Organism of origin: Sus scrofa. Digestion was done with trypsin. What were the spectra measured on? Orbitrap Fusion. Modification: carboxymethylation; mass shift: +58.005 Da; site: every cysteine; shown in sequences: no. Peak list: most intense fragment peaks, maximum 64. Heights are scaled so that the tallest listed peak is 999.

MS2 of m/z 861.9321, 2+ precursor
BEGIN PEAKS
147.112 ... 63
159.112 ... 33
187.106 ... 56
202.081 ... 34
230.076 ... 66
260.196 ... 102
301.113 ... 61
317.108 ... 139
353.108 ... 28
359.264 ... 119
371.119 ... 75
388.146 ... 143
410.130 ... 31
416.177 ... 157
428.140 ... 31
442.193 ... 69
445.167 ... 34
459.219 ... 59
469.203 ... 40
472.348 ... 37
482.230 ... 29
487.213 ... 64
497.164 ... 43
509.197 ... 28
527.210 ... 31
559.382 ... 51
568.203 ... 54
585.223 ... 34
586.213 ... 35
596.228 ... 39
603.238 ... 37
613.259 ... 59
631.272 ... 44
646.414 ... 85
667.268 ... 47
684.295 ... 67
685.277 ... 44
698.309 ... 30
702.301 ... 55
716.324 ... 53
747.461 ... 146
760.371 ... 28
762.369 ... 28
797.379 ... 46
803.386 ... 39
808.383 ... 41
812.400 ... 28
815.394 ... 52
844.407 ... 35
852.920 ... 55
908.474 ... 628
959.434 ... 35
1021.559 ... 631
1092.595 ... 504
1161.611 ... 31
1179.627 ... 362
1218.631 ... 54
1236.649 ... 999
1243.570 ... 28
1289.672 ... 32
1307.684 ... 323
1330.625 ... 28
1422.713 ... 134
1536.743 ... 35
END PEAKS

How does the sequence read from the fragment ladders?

Precursor m/z 861.9321, charge 2+, neutral mass 1721.850 Da.

Series: y; read from: C-terminus; start: water plus a proton (19.018):
y1 147.112: +128.094 = K
y2 260.196: +113.084 = L/I
y3 359.264: +99.068 = V
y4 472.348: +113.084 = L/I
y5 559.382: +87.034 = S
y6 646.414: +87.032 = S
y7 747.461: +101.047 = T
y8 908.474: +161.013 = C(+58.01)
y9 1021.559: +113.085 = L/I
y10 1092.595: +71.036 = A
y11 1179.627: +87.032 = S
y12 1236.649: +57.022 = G
y13 1307.684: +71.035 = A
y14 1422.713: +115.029 = D
y15 1536.743: +114.030 = N
Between the last y ion and the whole peptide (MH+): 186.11 = a gap that fits S + V (order open)

b series, reading in from the N-terminus, initial value a proton (1.007):
b? 187.106: +186.099 = a gap that fits W, or S + V (order open)
b? 416.177: +229.071 = a gap that fits D + N (order open)
b? 487.213: +71.036 = A
b? 631.272: +144.059 = a gap that fits G + S (order open)
b? 702.301: +71.029 = A
b? 815.394: +113.093 = L/I

So far the sequence reads <gap 186.099>NDAGSALCTSSLVLK, with masses in place of the unread parts. Leu and Ile weigh the same, so both are written L.

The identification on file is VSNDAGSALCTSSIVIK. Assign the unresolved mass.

The gap of 186.099 is VS, calculated 186.100.
Total: 1721.851 Da calculated, 1721.850 Da from the precursor.

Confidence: 99%
Fragment matches: {"y1": 147.112, "y2": 260.196, "y3": 359.264, "y4": 472.348, "y5": 559.382, "y6": 646.414, "y7": 747.461, "y8": 908.474, "y9": 1021.559, "y10": 1092.595, "y11": 1179.627, "y12": 1236.649, "y13": 1307.684, "y14": 1422.713, "y15": 1536.743, "y16^2": 812.400, "b2": 187.106, "b4": 416.177, "b5": 487.213, "b7": 631.272, "b8": 702.301, "b9": 815.394, "y11-H2O": 1161.611, "y12-H2O": 1218.631, "y13-H2O": 1289.672, "y15-NH3^2": 760.371, "y16-H2O^2": 803.386, "b5-H2O": 469.203, "b6-NH3": 527.210, "b7-H2O": 613.259, "b8-H2O": 684.295, "b8-NH3": 685.277, "b9-H2O": 797.379, "a2": 159.112, "a5": 459.219, "precursor-H2O^2": 852.920, "int. SN": 202.081, "int. ND": 230.076, "int. NDA": 301.113, "int. SND": 317.108, "int. SNDA": 388.146}